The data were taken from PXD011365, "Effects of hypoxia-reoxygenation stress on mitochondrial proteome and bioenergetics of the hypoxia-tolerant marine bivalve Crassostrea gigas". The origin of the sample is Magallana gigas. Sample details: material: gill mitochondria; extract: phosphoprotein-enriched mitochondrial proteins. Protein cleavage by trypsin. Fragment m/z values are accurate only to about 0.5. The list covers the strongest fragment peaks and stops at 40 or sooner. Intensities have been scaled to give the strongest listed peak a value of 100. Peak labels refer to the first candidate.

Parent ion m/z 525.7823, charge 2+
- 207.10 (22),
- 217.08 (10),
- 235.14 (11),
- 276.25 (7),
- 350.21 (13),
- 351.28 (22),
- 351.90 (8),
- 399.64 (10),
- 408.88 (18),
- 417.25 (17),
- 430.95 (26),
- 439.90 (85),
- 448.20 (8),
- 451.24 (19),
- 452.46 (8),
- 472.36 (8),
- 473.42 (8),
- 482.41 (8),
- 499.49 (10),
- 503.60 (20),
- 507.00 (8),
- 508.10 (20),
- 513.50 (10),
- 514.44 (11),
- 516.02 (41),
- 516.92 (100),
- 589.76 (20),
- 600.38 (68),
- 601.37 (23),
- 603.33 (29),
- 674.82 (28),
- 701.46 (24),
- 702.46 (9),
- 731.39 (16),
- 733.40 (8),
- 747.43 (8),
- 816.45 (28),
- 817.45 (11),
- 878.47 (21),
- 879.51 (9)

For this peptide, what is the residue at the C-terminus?
K (lysine).

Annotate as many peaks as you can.
600.38 (y5+), 701.46 (y6+), 351.28 (y6++), 816.45 (y7+), 408.88 (y7++), 482.41 (y8++), 235.14 (b2+), 350.21 (b3+), 451.24 (b4+), 473.42 (y8-H2O++), 217.08 (b2-H2O+), 207.10 (a2+), 516.92 (p-H2O++), 601.37 (y5+ iso1), 702.46 (y6+ iso1), 817.45 (y7+ iso1)

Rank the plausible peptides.
SFDTPSLRK, probability 99%

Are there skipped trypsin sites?
1; cleavage was missed after R8.

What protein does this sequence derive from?
Citrate synthase (A0A8W8MWR9), residues 453 to 461 (not unique: other genes encoding it, 5).

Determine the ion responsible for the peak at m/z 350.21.
m/z: 350.21 | Ion: b3+ | Description: the first 3 residues (SFD), charge 1+